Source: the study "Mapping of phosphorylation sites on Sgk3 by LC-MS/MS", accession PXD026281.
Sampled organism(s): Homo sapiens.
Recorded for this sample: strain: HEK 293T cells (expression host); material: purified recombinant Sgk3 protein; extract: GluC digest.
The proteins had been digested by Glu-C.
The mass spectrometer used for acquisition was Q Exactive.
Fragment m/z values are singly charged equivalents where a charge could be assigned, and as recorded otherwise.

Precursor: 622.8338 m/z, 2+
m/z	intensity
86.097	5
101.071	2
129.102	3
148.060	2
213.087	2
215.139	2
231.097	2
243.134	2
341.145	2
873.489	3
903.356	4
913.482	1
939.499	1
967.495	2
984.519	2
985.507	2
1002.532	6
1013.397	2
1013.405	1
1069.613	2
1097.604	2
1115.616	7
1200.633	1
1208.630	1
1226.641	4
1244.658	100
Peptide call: LEEQTRRALE 0.99
Molecular formula: C51H89N17O19 | Intensity explained: 81% | Backbone bonds with an ion: 5 of 9 | Protein: Moesin (MSN, P26038) | Taxon: Homo sapiens
Fragment assignments: 1244.658 -> precursor+, 1002.532 -> y(8)+, 86.097 -> imm. L/I, 873.489 -> y(7)+, 215.139 -> a(2)+, 1097.604 -> b(9)+, 243.134 -> b(2)+, 1069.613 -> a(9)+, 967.495 -> b(8)-NH3+, 984.519 -> b(8)+, 101.071 -> imm. Q, 148.060 -> y(1)+, 985.507 -> y(8)-NH3+, 913.482 -> b(7)+